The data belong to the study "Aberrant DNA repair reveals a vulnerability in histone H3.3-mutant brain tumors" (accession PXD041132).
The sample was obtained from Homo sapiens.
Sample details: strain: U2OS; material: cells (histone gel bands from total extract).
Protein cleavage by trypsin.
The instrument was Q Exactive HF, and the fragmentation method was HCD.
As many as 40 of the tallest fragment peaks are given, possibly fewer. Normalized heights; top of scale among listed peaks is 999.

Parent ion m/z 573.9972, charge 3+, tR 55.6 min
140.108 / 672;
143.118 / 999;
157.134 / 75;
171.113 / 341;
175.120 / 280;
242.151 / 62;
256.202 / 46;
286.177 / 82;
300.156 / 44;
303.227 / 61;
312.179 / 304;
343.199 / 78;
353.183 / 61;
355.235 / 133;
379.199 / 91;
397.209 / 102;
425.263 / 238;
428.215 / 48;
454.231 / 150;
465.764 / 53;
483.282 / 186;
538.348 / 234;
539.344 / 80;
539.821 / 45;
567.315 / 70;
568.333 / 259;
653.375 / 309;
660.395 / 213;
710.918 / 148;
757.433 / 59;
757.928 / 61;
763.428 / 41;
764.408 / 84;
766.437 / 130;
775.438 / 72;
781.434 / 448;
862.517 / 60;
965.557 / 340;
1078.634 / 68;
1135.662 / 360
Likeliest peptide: GLETK[+56.0262]GIK[+56.0262]QDLIHR
Confidence: 90%
PTMs: propionylation on K5 and propionylation on K8 | Calculated monoisotopic mass: 1718.9679 Da | Intensity explained: 78% | Backbone bonds with an ion: 12 of 13 | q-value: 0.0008 | Source protein: SAP domain-containing ribonucleoprotein (SARNP, P82979) | Location: 24-37 | Neutral mass: 1718.970 Da | Stretches of unproven order: G1-L2
Peak labels: 143.118 -> a2, 171.113 -> b2, 175.120 -> y1, 242.151 -> int. K[+56.0262]G, 286.177 -> int. TK[+56.0262], 300.156 -> b3, 312.179 -> y2, 343.199 -> int. TK[+56.0262]G, 355.235 -> int. K[+56.0262]GI, 425.263 -> y3, 428.215 -> int. K[+56.0262]QD, 483.282 -> y7²⁺, 538.348 -> y4, 539.821 -> y8²⁺, 567.315 -> b5-H2O, 568.333 -> y9²⁺, 653.375 -> y5, 660.395 -> y10²⁺, 710.918 -> y11²⁺, 763.428 -> y6-H2O, 764.408 -> y6-NH3, 766.437 -> y12-H2O²⁺, 775.438 -> y12²⁺, 781.434 -> y6, 965.557 -> y7, 1078.634 -> y8, 1135.662 -> y9